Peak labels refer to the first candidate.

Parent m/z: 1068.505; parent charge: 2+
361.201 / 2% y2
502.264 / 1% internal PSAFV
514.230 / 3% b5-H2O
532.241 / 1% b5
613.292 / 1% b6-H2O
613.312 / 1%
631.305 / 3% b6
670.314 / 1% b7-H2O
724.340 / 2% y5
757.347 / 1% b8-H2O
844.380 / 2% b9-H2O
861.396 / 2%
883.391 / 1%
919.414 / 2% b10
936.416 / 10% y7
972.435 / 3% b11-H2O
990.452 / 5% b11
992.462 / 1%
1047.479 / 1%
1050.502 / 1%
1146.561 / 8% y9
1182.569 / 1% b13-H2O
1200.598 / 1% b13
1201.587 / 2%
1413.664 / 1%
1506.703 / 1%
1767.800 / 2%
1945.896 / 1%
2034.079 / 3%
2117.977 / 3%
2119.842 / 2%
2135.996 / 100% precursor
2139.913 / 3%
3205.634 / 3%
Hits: {"EPSAFVGSSGAPIPDTFDWR": "90%"}
Elemental formula: C97H138N24O31
Calculated mass: 2134.9960 Da
Share of listed intensity explained: 84%
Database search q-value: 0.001
Observed mass: 2134.995 Da

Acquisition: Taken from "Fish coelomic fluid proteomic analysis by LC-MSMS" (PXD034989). The digestion used trypsin. Acquisition instrument: timsTOF Pro.